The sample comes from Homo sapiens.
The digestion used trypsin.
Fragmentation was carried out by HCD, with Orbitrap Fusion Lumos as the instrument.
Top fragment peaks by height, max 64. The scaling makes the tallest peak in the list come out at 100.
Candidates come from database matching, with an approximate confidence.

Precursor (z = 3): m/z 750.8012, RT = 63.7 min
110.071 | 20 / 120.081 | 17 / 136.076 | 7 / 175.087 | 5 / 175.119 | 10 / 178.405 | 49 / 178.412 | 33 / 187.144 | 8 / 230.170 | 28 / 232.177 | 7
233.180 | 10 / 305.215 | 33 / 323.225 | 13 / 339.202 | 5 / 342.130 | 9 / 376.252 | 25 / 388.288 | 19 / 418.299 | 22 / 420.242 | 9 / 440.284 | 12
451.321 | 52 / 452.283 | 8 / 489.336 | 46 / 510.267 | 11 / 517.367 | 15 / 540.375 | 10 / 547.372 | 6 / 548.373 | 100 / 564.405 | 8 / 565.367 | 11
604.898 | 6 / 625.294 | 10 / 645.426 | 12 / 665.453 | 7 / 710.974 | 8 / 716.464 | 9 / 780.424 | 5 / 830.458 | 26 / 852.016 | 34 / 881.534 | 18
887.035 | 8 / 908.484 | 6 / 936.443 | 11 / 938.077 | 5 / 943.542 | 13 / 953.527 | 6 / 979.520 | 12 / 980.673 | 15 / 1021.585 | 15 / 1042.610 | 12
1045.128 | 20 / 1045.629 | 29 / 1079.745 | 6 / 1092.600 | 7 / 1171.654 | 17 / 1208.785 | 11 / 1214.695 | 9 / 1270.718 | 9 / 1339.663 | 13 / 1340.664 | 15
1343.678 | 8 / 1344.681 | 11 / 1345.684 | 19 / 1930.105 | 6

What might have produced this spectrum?
[+304.2071]-ALPEDLVEVK[+304.2071]PK[+304.2071] (confident, 99%)

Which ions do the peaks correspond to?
{"305.215": "whole tag", "342.130": "int(PED)", "376.252": "b1", "451.321": "y1", "489.336": "b2", "540.375": "y4++", "548.373": "y2", "604.898": "y5++", "645.426": "y6-H2O++", "710.974": "y7++", "830.458": "b5", "852.016": "b10++", "881.534": "y10++", "938.077": "y11++", "943.542": "b6", "980.673": "y3", "1042.610": "b7", "1079.745": "y4", "1171.654": "b8", "1208.785": "y5", "1270.718": "b9"}